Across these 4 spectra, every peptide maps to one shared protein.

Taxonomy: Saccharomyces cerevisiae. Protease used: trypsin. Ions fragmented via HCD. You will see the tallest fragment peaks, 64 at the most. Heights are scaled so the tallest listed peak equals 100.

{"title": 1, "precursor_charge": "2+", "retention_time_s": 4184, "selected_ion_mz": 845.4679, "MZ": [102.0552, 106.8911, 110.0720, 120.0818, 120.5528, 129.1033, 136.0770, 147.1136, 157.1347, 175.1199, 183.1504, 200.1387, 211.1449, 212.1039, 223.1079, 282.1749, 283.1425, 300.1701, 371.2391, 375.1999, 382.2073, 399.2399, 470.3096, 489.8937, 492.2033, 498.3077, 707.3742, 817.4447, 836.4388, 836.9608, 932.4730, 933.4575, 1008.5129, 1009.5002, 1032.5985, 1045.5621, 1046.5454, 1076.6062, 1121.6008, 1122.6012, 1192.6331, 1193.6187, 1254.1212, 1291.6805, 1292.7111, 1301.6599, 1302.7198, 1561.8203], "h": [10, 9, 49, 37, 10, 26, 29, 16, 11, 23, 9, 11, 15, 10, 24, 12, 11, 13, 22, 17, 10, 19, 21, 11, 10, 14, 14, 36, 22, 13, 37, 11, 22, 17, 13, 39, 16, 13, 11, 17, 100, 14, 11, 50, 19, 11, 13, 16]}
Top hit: KGNVVFLDTILDEAR (prob. 99%)
Fragment ions: Imm-E at 102.0552, Imm-F at 120.0818, y1 at 175.1199, b3-17 at 283.1425, b3 at 300.1701, a4 at 371.2391, y3 at 375.1999, b4-17 at 382.2073, b4 at 399.2399, a5 at 470.3096, b5 at 498.3077, y7 at 817.4447, prec-17^2+ at 836.9608, y8 at 932.4730, y9 at 1045.5621, y10 at 1192.6331, y11 at 1291.6805, y14 at 1561.8203

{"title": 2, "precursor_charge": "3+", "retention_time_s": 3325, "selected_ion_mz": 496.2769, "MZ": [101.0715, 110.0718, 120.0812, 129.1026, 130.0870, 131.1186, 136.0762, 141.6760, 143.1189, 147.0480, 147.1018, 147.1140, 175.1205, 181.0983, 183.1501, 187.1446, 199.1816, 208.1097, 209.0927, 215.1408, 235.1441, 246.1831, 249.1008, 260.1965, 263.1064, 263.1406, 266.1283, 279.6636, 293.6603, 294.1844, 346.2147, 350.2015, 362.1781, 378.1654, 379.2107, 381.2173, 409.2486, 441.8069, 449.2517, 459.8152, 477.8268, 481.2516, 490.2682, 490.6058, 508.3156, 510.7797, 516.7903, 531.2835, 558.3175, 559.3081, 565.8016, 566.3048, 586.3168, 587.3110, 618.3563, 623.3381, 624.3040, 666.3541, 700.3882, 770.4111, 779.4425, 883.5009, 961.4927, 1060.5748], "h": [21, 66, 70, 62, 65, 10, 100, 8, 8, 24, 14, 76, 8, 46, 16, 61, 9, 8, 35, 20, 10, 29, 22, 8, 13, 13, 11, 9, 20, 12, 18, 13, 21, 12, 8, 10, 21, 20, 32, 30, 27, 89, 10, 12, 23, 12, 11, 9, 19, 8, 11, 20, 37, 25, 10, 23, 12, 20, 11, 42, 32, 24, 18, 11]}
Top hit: QPIQHLFDVYVK (prob. 99%)
Fragment ions: a1 at 101.0715, Imm-H at 110.0718, Imm-F at 120.0812, y1-18 at 129.1026, y1-17 at 130.0870, Imm-Y at 136.0762, y1 at 147.1140, b2-18 at 208.1097, b2-17 at 209.0927, internal-VY-28 at 235.1441, y2 at 246.1831, internal-FD at 263.1064, internal-VY at 263.1406, internal-QH at 266.1283, b5-18^2+ at 293.6603, b6-18^2+ at 350.2015, internal-DVY at 378.1654, internal-IQH at 379.2107, y3 at 409.2486, b4-18 at 449.2517, b8-18^2+ at 481.2516, prec-18^3+ at 490.2682, prec-17^3+ at 490.6058, y4 at 508.3156, y8^2+ at 510.7797, b9-17^2+ at 531.2835, y9-18^2+ at 565.8016, y9-17^2+ at 566.3048, b5-18 at 586.3168, y5 at 623.3381, b6-17 at 700.3882, y6 at 770.4111, y7 at 883.5009, b8-18 at 961.4927, b9-18 at 1060.5748

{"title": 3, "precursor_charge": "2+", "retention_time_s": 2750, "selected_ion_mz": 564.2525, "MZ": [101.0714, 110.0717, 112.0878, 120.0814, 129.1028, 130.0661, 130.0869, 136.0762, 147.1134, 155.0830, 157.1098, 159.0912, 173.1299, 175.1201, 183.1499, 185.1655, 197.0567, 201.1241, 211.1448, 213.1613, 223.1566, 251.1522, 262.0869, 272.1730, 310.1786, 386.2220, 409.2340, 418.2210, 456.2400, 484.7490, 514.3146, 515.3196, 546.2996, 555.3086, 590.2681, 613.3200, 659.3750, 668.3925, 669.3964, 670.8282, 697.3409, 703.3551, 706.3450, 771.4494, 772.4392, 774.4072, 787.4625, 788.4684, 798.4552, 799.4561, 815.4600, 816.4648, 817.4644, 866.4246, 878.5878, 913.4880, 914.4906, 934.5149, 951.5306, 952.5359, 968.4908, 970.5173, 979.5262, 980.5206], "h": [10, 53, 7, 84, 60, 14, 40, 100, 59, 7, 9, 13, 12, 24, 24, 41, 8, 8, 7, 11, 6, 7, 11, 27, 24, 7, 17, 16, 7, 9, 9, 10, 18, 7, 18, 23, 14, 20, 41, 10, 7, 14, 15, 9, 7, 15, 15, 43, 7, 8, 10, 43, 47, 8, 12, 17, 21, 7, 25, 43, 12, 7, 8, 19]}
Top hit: M(+15.99)NYLGDWGR (prob. 99%)
Fragment ions: Imm-R-17 at 112.0878, Imm-Y at 136.0762, y1-18 at 157.1098, Imm-W at 159.0912, y1 at 175.1201, b2 at 262.0869, y3 at 418.2210, y5 at 590.2681, y6 at 703.3551, y7 at 866.4246

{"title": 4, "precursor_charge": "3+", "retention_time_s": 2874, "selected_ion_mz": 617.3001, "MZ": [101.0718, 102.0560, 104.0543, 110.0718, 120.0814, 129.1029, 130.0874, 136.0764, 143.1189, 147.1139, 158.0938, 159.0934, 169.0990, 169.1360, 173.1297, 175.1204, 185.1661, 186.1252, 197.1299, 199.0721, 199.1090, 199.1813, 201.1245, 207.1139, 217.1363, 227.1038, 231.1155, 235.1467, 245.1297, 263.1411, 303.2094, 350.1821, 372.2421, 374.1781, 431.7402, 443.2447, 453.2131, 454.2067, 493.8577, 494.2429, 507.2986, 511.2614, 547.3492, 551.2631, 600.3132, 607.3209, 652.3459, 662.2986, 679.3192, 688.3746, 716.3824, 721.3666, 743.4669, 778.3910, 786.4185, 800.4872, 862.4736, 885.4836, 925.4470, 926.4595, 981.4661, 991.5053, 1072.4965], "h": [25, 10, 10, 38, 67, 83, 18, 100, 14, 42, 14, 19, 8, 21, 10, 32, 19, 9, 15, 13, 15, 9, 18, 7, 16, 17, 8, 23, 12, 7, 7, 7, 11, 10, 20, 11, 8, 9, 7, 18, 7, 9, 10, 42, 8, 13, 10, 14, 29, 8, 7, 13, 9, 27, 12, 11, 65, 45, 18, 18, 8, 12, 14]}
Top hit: DLQHINFGM(+15.99)VQGMSTR (prob. 99%)
Fragment ions: Imm-Q at 101.0718, Imm-M at 104.0543, Imm-H at 110.0718, Imm-F at 120.0814, y1-17 at 158.0938, y1 at 175.1204, a2 at 201.1245, y8-18^2+ at 454.2067, b4 at 494.2429, y5 at 551.2631, b5 at 607.3209, y6-17 at 662.2986, y6 at 679.3192, b6 at 721.3666, y7 at 778.3910, b8 at 925.4470, b9 at 1072.4965

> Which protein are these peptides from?
Arginine--tRNA ligase, mitochondrial (MSR1, P38714).

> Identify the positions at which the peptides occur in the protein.
MNYLGDWGR (222-230), QPIQHLFDVYVK (251-262), DLQHINFGMVQGMSTR (432-447), KGNVVFLDTILDEAR (448-462).

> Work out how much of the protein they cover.
8% of the protein: 52 of 643 residues.